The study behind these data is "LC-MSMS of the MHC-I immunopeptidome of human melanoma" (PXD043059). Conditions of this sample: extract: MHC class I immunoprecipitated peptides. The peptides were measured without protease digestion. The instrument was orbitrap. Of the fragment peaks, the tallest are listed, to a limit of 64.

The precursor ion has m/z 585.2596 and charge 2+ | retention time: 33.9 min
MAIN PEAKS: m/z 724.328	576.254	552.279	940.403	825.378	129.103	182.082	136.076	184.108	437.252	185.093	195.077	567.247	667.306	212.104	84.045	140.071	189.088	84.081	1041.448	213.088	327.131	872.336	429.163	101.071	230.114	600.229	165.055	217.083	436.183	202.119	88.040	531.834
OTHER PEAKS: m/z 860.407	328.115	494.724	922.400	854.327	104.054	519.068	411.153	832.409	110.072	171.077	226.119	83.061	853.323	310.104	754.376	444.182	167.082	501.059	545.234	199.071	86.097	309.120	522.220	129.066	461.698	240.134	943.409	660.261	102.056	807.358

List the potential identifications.
QTDTGDDRVY
P(correct): 99%

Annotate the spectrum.
immonium Q-NH3 = 84.045; immonium D = 88.040; a1+ = 101.071; immonium Y = 136.076; y1+ = 182.082; internal TD-CO = 189.088; internal TD-H2O = 199.071; a2+ = 202.119; b2-H2O+ = 212.104; b2-NH3+ = 213.088; internal TD = 217.083; b2+ = 230.114; b3-H2O+ = 327.131; b3-NH3+ = 328.115; b4-NH3+ = 429.163; b8-H2O++ = 436.183; y3+ = 437.252; internal GDDR = 444.182; y8-H2O++ = 461.698; b9++ = 494.724; y4+ = 552.279; parent-H2O++ = 576.254; b6-H2O+ = 600.229; y5+ = 667.306; y6+ = 724.328; y7-H2O+ = 807.358; y7+ = 825.378; b8-NH3+ = 872.336; y8-H2O+ = 922.400; y8+ = 940.403; y9+ = 1041.448